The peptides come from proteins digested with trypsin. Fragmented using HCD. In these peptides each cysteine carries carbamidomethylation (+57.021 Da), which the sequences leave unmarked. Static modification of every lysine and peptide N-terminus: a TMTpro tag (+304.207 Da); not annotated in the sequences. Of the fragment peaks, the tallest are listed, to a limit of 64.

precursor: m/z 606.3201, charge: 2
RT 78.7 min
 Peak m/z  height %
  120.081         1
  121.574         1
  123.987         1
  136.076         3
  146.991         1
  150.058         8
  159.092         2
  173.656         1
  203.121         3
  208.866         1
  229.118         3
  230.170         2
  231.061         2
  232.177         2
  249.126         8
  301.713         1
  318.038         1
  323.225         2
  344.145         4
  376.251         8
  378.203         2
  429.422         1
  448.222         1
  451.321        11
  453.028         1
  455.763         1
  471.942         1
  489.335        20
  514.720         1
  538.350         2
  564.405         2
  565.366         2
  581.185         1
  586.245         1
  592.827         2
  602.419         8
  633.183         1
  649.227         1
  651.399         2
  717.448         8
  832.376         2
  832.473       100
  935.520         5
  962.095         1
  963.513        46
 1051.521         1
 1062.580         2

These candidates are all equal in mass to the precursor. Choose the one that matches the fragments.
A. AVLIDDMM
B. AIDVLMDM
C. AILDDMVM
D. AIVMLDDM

Best fit: C
Ion matches (b and y): 3 for A, 4 for B, 9 for C and 4 for D.

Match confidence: very high
Interpreted peaks:
150.058	y1
249.126	y2
376.251	b1
489.335	b2
602.419	b3
717.448	b4
832.473	b5
963.513	b6
1062.580	b7
935.520	a6
229.118	int(LD)
231.061	int(DD)
344.145	int(LDD)